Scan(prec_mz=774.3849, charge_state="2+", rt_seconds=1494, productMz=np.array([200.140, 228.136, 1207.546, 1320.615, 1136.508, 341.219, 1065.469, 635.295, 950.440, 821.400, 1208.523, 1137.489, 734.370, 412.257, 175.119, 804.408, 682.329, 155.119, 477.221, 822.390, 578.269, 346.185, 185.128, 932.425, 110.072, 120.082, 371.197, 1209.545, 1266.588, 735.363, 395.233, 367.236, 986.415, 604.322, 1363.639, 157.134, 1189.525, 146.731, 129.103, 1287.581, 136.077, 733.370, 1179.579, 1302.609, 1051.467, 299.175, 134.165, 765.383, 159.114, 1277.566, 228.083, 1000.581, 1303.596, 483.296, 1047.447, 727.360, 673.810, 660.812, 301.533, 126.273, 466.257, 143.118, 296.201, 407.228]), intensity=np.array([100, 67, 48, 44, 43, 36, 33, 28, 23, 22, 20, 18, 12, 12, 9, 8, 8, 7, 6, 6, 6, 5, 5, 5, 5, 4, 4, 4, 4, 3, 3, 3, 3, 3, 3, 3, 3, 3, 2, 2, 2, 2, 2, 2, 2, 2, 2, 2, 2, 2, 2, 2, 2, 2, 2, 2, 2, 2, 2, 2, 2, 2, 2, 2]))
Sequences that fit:
  (+57.02)-GILAADESVGTMGNR (favoured)
Neutral mass: 1546.755 Da
What each peak is:
a2	200.140
b2	228.136
y12	1207.546
y13	1320.615
y11	1136.508
b3	341.219
y10	1065.469
y6	635.295
y9	950.440
y8	821.400
y7	734.370
b4	412.257
y1	175.119
y4	477.221
y5	578.269
y3	346.185
int LA	185.128
y9-H2O	932.425
int LAAD	371.197
int LA-CO	157.134
y12-H2O	1189.525
y13-H2O	1302.609
prec-H2O(2+)	765.383
y13-NH3	1303.596
b5	483.296
y10-H2O	1047.447
b7	727.360
y13(2+)	660.812

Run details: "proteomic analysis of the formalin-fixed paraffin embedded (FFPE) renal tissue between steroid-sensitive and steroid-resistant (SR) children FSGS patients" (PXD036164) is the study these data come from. Taxonomy: Homo sapiens. The proteins had been digested by trypsin. Data were collected with HCD fragmentation on Q Exactive HF.